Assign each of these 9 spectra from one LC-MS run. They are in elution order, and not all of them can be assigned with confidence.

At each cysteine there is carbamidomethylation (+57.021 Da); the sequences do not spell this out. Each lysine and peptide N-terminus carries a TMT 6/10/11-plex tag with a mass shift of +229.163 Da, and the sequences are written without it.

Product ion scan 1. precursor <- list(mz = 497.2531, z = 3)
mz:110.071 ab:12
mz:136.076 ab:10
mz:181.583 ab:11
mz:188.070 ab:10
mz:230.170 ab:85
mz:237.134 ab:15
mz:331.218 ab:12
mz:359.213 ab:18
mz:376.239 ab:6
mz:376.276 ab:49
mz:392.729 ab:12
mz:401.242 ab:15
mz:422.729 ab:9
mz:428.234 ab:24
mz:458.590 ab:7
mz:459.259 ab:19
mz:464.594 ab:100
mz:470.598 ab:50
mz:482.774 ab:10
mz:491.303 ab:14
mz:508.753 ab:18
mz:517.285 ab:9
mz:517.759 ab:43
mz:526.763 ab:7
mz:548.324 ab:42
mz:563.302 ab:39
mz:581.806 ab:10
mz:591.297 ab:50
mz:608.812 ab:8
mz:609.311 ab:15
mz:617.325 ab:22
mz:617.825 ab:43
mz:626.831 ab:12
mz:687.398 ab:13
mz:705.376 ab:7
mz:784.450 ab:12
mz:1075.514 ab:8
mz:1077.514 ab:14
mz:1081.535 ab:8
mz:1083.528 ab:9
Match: ES[Phospho]YPRGDK (confidence 0.99)
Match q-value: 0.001
Protein: Uncharacterized protein (PF3D7_1320700, Q8IEA7)
Residues the ladder does not order: P4-R5
Peak assignments: 376.276 = y1, 491.303 = y2, 548.324 = y3, 401.242 = y5(2+), 482.774 = y6(2+), 359.213 = b1, 687.398 = y4-17, 784.450 = y5-17, 392.729 = y5-17(2+), 517.285 = y7-98(2+), 428.234 = b2-98, 591.297 = b3-98, 422.729 = b5-98(2+), 508.753 = b7-98(2+), 331.218 = a1, 464.594 = precursor-98(3+), 136.076 = Imm-Y, 230.170 = cleaved tag

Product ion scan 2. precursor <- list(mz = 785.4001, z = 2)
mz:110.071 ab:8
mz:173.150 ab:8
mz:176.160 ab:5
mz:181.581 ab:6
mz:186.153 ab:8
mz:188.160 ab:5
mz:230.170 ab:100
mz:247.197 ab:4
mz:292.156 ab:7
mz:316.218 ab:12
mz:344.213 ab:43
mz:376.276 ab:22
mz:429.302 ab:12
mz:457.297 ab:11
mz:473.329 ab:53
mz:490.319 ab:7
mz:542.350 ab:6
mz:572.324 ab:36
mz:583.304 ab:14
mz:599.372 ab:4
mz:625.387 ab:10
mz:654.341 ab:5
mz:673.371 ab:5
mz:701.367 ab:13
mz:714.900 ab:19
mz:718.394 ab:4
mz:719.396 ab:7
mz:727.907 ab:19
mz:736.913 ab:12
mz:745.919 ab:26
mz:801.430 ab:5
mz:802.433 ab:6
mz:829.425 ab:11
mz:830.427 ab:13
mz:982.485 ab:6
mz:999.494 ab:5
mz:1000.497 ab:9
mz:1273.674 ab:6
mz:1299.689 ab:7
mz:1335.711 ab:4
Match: NIDEQTS[Phospho]PK (confidence 0.95)
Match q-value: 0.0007
Protein: DNA polymerase (PF3D7_0411900, Q9U0H1)
Residues the ladder does not order: T6-S7
Peak assignments: 376.276 = y1, 473.329 = y2, 344.213 = b1, 457.297 = b2, 572.324 = b3, 701.367 = b4, 829.425 = b5, 542.350 = y3-98, 999.494 = b7-98, 316.218 = a1, 429.302 = a2, 673.371 = a4, 801.430 = a5, 230.170 = cleaved tag

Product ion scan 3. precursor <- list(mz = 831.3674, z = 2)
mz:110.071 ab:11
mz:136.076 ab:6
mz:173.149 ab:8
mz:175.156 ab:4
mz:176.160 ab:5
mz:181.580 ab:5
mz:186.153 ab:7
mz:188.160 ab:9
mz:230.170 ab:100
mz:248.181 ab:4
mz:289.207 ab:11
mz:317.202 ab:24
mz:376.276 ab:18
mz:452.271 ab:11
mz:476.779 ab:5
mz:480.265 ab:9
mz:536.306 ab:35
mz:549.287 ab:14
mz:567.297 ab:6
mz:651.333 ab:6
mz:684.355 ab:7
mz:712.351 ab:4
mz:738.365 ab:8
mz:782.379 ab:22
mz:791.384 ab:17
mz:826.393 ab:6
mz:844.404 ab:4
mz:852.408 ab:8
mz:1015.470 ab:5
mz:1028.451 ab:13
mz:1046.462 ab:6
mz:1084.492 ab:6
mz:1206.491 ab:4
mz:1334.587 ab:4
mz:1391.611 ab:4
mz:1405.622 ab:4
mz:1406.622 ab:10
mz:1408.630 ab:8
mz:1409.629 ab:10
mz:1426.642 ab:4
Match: SYS[Phospho]YNSDCK (confidence 0.99)
Protein: Uncharacterized protein (PF3D7_0930800, C0H577)
Residues the ladder does not order: none
Peak assignments: 376.276 = y1, 536.306 = y2, 651.333 = y3, 738.365 = y4, 852.408 = y5, 1015.470 = y6, 317.202 = b1, 480.265 = b2, 1084.492 = y7-98, 549.287 = b3-98, 712.351 = b4-98, 826.393 = b5-98, 1028.451 = b7-98, 289.207 = a1, 452.271 = a2, 782.379 = precursor-98(2+), 136.076 = Imm-Y, 230.170 = cleaved tag

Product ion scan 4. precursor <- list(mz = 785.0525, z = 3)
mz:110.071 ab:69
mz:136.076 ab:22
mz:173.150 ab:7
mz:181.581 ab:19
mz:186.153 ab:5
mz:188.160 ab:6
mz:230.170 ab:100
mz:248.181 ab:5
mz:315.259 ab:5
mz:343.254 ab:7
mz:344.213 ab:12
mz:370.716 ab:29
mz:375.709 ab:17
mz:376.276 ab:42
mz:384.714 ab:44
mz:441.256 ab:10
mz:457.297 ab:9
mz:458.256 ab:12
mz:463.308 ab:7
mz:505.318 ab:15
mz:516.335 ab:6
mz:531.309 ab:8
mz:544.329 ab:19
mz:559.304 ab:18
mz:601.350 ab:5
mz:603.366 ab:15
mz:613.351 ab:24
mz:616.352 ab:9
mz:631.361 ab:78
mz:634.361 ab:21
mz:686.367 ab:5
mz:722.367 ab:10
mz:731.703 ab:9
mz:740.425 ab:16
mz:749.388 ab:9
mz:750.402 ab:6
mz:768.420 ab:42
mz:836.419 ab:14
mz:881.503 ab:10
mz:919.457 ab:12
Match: LNSSHIINNNT[Phospho]SDEEK (confidence 0.90); alternatively LNSSHIINNNTS[Phospho]DEEK (confidence 0.10)
The doubt is over which residue is modified.
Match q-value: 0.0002
Protein: SDE2-like domain-containing protein (PF3D7_0603000, C6KSN0)
Residues the ladder does not order: I7-T11
Peak assignments (best match): 376.276 = y1, 505.318 = y2, 634.361 = y3, 749.388 = y4, 836.419 = y5, 343.254 = b1, 457.297 = b2, 544.329 = b3, 631.361 = b4, 768.420 = b5, 384.714 = b5(2+), 881.503 = b6, 441.256 = b6(2+), 616.352 = y3-18, 919.457 = y6-98, 613.351 = b4-18, 375.709 = b5-18(2+), 315.259 = a1, 516.335 = a3, 603.366 = a4, 740.425 = a5, 110.071 = Imm-H, 230.170 = cleaved tag

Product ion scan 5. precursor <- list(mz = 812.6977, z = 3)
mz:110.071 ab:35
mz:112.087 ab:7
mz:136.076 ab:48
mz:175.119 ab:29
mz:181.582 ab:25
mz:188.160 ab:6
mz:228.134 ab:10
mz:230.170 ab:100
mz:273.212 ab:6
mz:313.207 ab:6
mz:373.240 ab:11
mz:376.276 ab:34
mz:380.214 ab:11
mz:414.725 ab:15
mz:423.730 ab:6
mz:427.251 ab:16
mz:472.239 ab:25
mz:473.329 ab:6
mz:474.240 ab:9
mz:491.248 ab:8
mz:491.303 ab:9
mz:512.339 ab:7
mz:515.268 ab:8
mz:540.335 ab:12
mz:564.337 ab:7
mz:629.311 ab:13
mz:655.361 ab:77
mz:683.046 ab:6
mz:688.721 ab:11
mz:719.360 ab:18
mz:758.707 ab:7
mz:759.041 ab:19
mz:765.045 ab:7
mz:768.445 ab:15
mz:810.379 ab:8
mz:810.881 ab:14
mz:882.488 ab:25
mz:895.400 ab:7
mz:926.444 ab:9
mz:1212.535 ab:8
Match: M[Oxidation]NLDLNYGNDDS[Phospho]LNNSRR (confidence 0.90)
Protein: NE-rich protein (PF3D7_0723800, Q8IBL5)
Residues the ladder does not order: M1-N2, L3-D4, L5-S12, L13-R17
Peak assignments: 175.119 = y1, 380.214 = y6(2+), 491.248 = b2, 719.360 = b4, 313.207 = y2-18, 515.268 = y4-17, 629.311 = y5-17, 414.725 = y7-98(2+), 472.239 = y8-98(2+), 810.379 = y14-98(2+), 427.251 = b2-64, 540.335 = b3-64, 655.361 = b4-64, 768.445 = b5-64, 882.488 = b6-64, 112.087 = Imm-R-17, 136.076 = Imm-Y, 230.170 = cleaved tag, 810.881 = y14-98(2+)+i

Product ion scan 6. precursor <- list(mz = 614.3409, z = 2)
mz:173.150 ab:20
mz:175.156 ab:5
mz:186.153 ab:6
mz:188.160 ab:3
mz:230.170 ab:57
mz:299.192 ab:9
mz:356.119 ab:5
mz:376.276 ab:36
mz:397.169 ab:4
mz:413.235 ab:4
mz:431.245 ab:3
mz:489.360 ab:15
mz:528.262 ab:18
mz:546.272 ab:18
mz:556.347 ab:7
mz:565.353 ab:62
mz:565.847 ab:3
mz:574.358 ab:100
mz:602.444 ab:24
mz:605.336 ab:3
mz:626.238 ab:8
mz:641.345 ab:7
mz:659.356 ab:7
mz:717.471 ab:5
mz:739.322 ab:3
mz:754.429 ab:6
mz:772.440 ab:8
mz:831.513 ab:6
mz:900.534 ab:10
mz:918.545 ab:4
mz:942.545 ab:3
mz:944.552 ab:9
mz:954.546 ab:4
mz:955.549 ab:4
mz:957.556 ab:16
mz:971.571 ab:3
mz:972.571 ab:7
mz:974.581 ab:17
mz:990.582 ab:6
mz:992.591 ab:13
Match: S[Phospho]GGDIIK (confidence 0.99)
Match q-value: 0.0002
Residues the ladder does not order: none
Peak assignments: 376.276 = y1, 489.360 = y2, 602.444 = y3, 717.471 = y4, 831.513 = y6, 397.169 = b1, 626.238 = b4, 739.322 = b5, 413.235 = b3-98, 528.262 = b4-98, 641.345 = b5-98, 754.429 = b6-98, 565.353 = precursor-98(2+), 605.336 = precursor-18(2+), 230.170 = cleaved tag

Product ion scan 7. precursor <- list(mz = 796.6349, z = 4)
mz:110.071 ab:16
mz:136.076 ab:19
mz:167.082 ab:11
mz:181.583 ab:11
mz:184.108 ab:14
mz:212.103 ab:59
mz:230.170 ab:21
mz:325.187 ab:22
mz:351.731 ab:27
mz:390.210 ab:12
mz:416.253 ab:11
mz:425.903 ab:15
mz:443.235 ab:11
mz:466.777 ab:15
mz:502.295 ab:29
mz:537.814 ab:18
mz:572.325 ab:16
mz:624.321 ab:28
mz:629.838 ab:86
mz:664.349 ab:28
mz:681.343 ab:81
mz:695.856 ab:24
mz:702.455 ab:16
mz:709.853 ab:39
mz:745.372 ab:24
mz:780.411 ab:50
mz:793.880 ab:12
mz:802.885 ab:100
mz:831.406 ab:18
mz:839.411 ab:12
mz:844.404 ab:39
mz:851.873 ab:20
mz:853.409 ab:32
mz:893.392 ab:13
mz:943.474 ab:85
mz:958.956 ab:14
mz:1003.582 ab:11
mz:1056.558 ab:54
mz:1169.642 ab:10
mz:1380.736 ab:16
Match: KDETAAS[Phospho]DCADTPNILYVGPHQSR (confidence 0.99)
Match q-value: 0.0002
Protein: Polyadenylate-binding protein (PF3D7_1224300, Q8I5H4)
Residues the ladder does not order: K1-D2, S7-D11, P13-N14, P20-H21, Q22-R24
Peak assignments: 390.210 = y3, 624.321 = y5, 681.343 = y6, 780.411 = y7, 943.474 = y8, 1056.558 = y9, 1169.642 = y10, 1380.736 = y12, 702.455 = b2, 351.731 = b2(2+), 416.253 = b3(2+), 466.777 = b4(2+), 1003.582 = b5, 502.295 = b5(2+), 537.814 = b6(2+), 851.873 = b11(2+), 572.325 = b7-98(2+), 629.838 = b8-98(2+), 709.853 = b9-98(2+), 745.372 = b10-98(2+), 802.885 = b11-98(2+), 853.409 = b12-98(2+), 893.392 = b12-18(2+), 958.956 = b14-98(2+), 184.108 = int PN-28, 212.103 = int PN, 325.187 = int PNI, 110.071 = Imm-H, 136.076 = Imm-Y, 230.170 = cleaved tag

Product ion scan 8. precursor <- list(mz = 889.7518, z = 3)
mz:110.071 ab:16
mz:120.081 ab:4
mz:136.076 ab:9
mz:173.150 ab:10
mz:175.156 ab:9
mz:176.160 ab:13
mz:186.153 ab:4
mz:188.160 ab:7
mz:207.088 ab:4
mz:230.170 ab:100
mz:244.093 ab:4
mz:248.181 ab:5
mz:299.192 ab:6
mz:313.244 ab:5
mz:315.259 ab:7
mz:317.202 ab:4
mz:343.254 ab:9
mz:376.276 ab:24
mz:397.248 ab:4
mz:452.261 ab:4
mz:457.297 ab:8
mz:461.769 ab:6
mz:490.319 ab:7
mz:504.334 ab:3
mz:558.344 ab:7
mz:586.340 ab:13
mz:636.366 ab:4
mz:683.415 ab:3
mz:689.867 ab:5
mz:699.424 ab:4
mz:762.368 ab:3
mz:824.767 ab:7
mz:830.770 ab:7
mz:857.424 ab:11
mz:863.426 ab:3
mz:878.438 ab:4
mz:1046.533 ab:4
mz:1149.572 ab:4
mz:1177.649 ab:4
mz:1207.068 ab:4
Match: LNEIS[Phospho]YDNNEEDEFRNK (confidence 0.90); alternatively LNEISY[Phospho]DNNEEDEFRNK (confidence 0.05)
The doubt is over which residue is modified.
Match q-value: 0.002
Protein: Chromatin remodeling protein (PF3D7_1104200, Q8IIW0)
Residues the ladder does not order: S5-D7, N8-D12, F14-R15
Peak assignments (best match): 376.276 = y1, 490.319 = y2, 397.248 = y4(2+), 461.769 = y5(2+), 762.368 = y10(2+), 343.254 = b1, 457.297 = b2, 586.340 = b3, 699.424 = b4, 1149.572 = y7-17, 1046.533 = b7-98, 315.259 = a1, 558.344 = a3, 120.081 = Imm-F, 136.076 = Imm-Y, 230.170 = cleaved tag

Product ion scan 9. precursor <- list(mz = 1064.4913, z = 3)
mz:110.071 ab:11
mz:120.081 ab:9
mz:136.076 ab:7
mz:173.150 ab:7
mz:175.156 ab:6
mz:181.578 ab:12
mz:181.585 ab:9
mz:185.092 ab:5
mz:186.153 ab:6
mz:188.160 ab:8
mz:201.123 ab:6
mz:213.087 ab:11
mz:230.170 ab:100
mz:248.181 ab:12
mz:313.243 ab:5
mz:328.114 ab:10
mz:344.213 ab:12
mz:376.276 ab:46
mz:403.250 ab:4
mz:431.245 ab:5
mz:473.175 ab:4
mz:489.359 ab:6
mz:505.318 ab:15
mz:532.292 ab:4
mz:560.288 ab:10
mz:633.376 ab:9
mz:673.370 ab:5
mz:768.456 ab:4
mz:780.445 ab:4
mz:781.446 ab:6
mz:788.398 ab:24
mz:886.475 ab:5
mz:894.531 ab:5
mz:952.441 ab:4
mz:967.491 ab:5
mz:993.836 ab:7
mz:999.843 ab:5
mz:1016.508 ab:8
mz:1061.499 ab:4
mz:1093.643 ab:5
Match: NSELDIDRS[Phospho]S[Phospho]FNTDDLSLFQEK (confidence 0.40); alternatively NSELDIDRS[Phospho]SFNT[Phospho]DDLSLFQEK (confidence 0.30); alternatively NSELDIDRSS[Phospho]FNT[Phospho]DDLSLFQEK (confidence 0.25)
The doubt is over which residue is modified.
Protein: Uncharacterized protein (PF3D7_1464500, Q8IKJ2)
Peak assignments (best match): 376.276 = y1, 505.318 = y2, 633.376 = y3, 780.445 = y4, 1093.643 = y7, 344.213 = b1, 431.245 = b2, 560.288 = b3, 673.370 = b4, 788.398 = b5, 1016.508 = b7, 403.250 = a2, 532.292 = a3, 120.081 = Imm-F, 230.170 = cleaved tag

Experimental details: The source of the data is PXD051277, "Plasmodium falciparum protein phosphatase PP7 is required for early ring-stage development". The sample comes from Plasmodium falciparum 3D7. Experimental condition: strain: 3D7 DiCre PP7-HA:loxP; material: schizonts (saponin-lysed parasite pellet); medium: RPMI 1640 with Albumax II in human erythrocytes; extract: SMOAC phosphopeptide enrichment, basic reversed-phase fractionation; tmt channels: vehicle (DMSO) vs rapamycin-induced PP7 disruption, 5 each; fraction: fraction 4. Cleaved with trypsin. The fragmentation method was HCD, and the measurements were made on Orbitrap Eclipse.